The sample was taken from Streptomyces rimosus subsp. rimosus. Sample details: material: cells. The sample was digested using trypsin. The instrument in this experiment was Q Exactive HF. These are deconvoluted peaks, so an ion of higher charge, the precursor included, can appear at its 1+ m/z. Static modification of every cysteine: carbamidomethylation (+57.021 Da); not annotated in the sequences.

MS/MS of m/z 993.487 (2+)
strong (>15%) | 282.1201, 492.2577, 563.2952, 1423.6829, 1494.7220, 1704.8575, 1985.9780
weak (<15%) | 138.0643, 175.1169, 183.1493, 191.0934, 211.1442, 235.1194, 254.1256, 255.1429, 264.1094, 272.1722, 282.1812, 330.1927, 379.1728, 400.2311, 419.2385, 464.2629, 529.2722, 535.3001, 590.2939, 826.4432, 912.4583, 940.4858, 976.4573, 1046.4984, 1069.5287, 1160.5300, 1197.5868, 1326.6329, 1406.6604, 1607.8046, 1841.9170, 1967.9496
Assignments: 175.1169 = y1 +R | 272.1722 = y2 +P | 400.2311 = y3 +Q | 529.2722 = y4 +E | 826.4432 = y7 +PSL | 940.4858 = y8 +N | 1069.5287 = y9 +E | 1197.5868 = y10 +Q | 1326.6329 = y11 +E | 1423.6829 = y12 +P | 1494.7220 = y13 +A | 1607.8046 = y14 +L | 1704.8575 = y15 +P | 1841.9170 = y16 +H | 282.1201 = b3 +SGH | 379.1728 = b4 +P | 492.2577 = b5 +L | 563.2952 = b6 +A | 1046.4984 = b10 | 1160.5300 = b11 +N | 255.1429 = y2-NH3 | 590.2939 = y10-H2O²⁺ | 1406.6604 = y12-NH3 | 912.4583 = y16-H2O²⁺ | 264.1094 = b3-H2O | 254.1256 = a3 | 464.2629 = a5 | 535.3001 = a6 | 1985.9780 = precursor | 183.1493 = internal-PL-CO | 211.1442 = internal-PL | 235.1194 = internal-HP | 282.1812 = internal-PLA | 419.2385 = internal-HPLA
Candidates:
- SGHPLAPEQENPSLEQPR, firm
Modifications: none; Share of listed intensity explained: 98%; Cleavages seen: 14 of 17; From protein: Uncharacterized protein (SRIMR7_21585, A0ABY3Z4Q3); Taxon: Streptomyces rimosus; Precursor neutral mass: 1984.959 Da; Order not fixed by the main ion series: S1-G2, P12-L14